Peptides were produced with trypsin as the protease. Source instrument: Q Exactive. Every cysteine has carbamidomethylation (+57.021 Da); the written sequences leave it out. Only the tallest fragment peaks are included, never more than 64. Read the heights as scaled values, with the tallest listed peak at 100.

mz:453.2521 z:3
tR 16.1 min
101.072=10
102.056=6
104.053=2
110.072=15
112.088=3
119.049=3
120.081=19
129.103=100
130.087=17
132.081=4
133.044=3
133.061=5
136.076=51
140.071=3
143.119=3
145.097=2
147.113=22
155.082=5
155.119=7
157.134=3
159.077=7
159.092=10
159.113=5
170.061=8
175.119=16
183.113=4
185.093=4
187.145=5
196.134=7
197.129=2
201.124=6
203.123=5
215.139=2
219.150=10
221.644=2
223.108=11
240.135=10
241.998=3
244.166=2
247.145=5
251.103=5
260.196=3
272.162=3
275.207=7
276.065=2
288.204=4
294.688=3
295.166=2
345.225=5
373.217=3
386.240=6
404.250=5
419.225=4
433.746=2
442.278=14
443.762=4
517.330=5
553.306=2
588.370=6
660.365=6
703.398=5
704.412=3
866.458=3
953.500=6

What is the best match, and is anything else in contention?
IKYSYDALEKK (confident)

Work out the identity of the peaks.
102.06 immonium E; 129.10 y1-18; 130.09 y1-17; 136.08 immonium Y; 147.11 y1; 275.21 y2; 294.69 y5^2+; 386.24 y3-18; 404.25 y3; 517.33 y4; 588.37 y5; 703.40 y6; 866.46 y7; 953.50 y8